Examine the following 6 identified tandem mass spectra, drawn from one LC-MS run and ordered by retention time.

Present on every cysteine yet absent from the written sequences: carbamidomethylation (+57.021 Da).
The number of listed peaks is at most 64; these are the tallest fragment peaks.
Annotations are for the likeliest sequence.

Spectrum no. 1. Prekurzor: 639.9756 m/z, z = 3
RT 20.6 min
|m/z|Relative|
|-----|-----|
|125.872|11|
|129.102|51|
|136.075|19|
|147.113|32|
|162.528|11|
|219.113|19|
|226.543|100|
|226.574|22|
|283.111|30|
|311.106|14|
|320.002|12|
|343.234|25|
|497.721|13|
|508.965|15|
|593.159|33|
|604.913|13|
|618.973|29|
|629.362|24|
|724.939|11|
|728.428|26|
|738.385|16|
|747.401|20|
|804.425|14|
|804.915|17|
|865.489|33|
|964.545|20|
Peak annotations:
147.113: y1
343.234: y3
629.362: y6
728.428: y7
865.489: y8
311.106: b2
129.102: y1-H2O
738.385: y14-NH3^2
283.111: a2
136.075: Imm-Y
Candidate: M(+15.99)YDNDGNKVHVGQTPVK, probable, 90%
Modifications: oxidation on M1
Chemical formula: C81H128N24O28S
Precursor mass error: -0.0 ppm

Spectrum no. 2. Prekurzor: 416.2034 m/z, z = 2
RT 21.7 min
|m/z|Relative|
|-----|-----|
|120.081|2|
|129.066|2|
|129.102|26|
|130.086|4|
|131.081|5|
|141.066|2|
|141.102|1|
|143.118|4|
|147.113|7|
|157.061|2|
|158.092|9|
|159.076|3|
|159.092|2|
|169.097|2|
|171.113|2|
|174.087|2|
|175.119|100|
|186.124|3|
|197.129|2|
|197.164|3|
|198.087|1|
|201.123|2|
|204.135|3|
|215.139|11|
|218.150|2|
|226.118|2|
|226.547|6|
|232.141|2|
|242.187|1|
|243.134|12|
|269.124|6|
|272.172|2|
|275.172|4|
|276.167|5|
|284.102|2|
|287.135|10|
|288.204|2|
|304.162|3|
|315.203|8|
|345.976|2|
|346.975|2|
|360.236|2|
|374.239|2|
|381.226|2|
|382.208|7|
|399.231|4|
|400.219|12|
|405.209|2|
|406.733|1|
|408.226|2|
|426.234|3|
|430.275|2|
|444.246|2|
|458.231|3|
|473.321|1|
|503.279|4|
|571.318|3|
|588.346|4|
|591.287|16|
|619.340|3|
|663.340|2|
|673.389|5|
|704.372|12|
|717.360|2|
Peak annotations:
147.113: y1
218.150: y2
315.203: y3
444.246: y4
717.360: y6
129.102: y1-H2O
130.086: y1-NH3
201.123: y2-NH3
426.234: y4-H2O
174.087: a2
159.092: Imm-W
Candidate: NSWEPAK, probable, 90%
Modifications: none
Chemical formula: C37H54N10O12
Precursor mass error: -0.0 ppm

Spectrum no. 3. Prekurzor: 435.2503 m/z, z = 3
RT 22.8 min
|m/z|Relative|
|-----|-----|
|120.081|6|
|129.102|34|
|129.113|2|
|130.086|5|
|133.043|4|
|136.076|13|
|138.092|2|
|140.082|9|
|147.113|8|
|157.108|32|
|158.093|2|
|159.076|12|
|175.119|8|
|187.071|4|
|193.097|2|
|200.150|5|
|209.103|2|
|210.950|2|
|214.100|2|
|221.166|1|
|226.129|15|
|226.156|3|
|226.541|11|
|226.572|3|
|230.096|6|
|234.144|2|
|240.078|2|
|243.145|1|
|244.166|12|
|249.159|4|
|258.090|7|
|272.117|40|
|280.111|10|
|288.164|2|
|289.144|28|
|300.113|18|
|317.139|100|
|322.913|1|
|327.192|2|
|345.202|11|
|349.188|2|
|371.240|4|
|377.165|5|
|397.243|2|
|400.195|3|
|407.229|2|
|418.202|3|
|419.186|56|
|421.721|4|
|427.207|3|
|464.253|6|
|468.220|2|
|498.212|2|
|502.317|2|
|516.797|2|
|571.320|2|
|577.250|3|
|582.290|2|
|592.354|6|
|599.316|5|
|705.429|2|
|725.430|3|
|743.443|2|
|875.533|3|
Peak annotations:
147.113: y1
244.166: y2
407.229: y3
464.253: y4
705.429: y6
875.533: y8
502.317: y9^2
187.071: b2
599.316: b6
129.102: y1-H2O
130.086: y1-NH3
226.156: y2-H2O
288.164: y5-NH3^2
468.220: b5-H2O
582.290: b6-NH3
159.076: a2
571.320: a6
136.076: Imm-Y
Candidate: DANKGLIKGYPK, secure, 99%
Modifications: none
Chemical formula: C59H98N16O17
Precursor mass error: -0.4 ppm

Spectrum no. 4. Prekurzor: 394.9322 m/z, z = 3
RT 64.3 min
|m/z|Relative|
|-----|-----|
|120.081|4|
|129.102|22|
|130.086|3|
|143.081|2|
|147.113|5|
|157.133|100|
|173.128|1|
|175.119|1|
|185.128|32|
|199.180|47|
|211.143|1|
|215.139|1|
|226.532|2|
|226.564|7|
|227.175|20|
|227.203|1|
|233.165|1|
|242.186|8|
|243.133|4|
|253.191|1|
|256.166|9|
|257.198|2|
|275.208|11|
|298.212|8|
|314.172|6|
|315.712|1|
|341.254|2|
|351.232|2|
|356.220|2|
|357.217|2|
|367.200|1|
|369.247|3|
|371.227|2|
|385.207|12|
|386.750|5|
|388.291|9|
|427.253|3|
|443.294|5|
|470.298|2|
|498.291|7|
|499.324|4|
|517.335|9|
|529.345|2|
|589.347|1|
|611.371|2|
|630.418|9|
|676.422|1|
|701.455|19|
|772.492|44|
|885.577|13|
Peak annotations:
147.113: y1
275.208: y2
388.291: y3
517.335: y4
630.418: y5
315.712: y5^2
701.455: y6
351.232: y6^2
772.492: y7
386.750: y7^2
885.577: y8
443.294: y8^2
185.128: b2
298.212: b3
129.102: y1-H2O
130.086: y1-NH3
257.198: y2-H2O
499.324: y4-H2O
157.133: a2
143.081: int. AA
199.180: int. II-CO
215.139: int. IE-CO
227.175: int. II
242.186: int. LK
243.133: int. IE
256.166: int. LAA
314.172: int. AIE
356.220: int. IEL
369.247: int. ILAA
371.227: int. ELK
385.207: int. AAIE
427.253: int. AIEL
Candidate: AIILAAIELKK, secure, 99%
Modifications: none
Chemical formula: C56H103N13O14
Precursor mass error: +0.0 ppm

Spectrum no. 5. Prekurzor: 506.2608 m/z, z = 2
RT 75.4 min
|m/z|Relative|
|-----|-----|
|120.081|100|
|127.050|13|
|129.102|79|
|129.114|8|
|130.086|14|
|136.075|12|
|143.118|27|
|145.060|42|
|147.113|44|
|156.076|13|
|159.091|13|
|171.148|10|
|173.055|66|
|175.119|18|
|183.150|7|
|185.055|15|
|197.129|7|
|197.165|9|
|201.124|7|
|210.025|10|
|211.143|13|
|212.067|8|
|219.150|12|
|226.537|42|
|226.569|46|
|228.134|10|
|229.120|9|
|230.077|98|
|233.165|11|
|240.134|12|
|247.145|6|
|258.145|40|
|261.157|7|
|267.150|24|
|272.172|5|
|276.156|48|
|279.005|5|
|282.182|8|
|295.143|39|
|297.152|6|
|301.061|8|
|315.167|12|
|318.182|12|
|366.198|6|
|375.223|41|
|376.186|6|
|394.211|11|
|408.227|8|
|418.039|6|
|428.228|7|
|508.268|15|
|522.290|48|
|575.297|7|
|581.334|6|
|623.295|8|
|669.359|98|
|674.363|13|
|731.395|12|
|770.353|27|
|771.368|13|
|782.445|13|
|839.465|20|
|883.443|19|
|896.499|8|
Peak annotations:
147.113: y1
276.156: y2
375.223: y3
522.290: y4
669.359: y5
782.445: y6
839.465: y7
173.055: b2
230.077: b3
129.102: y1-H2O
130.086: y1-NH3
258.145: y2-H2O
212.067: b3-H2O
145.060: a2
201.124: int. VE-CO
219.150: int. FV-CO
228.134: int. GGL
229.120: int. VE
233.165: int. LF-CO
247.145: int. FV
261.157: int. LF
267.150: int. FF-CO
295.143: int. FF
318.182: int. GLF
376.186: int. FVE
394.211: int. FFV
408.227: int. LFF
120.081: Imm-F
Candidate: DGGLFFVEK, secure, 99%
Modifications: none
Chemical formula: C48H70N10O14
Precursor mass error: -0.2 ppm

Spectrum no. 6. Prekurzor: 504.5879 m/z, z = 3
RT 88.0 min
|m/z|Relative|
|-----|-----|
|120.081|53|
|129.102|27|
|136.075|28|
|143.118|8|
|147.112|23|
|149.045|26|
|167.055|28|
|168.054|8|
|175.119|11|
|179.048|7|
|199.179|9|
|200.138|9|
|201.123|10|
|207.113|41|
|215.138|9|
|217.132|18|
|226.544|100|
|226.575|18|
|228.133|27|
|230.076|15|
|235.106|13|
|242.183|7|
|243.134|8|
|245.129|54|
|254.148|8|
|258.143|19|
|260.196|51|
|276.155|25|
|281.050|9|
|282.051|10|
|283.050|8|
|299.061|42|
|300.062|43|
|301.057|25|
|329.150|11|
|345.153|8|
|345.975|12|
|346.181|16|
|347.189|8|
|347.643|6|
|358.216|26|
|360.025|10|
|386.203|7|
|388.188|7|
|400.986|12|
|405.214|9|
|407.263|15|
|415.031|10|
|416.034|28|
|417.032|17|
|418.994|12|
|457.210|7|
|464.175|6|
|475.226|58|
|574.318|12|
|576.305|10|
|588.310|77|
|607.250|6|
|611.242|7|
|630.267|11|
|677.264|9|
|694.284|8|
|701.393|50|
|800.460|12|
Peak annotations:
175.119: y1
346.181: y3
475.226: y4
588.310: y5
701.393: y6
800.460: y7
235.106: b2
464.175: b4
611.242: b5
457.210: y4-H2O
694.284: b6-H2O
207.113: a2
120.081: Imm-F
Candidate: SFDNFTVLLENGR, secure, 99%
Modifications: none
Chemical formula: C67H102N18O22
Precursor mass error: +0.2 ppm

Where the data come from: The analysed material came from Fervidobacterium pennivorans DSM 9078. Recorded for this sample: strain: DSM 9078; genome: CP003260. Peptides were generated by digestion with trypsin. Source instrument: Orbitrap Exploris 480.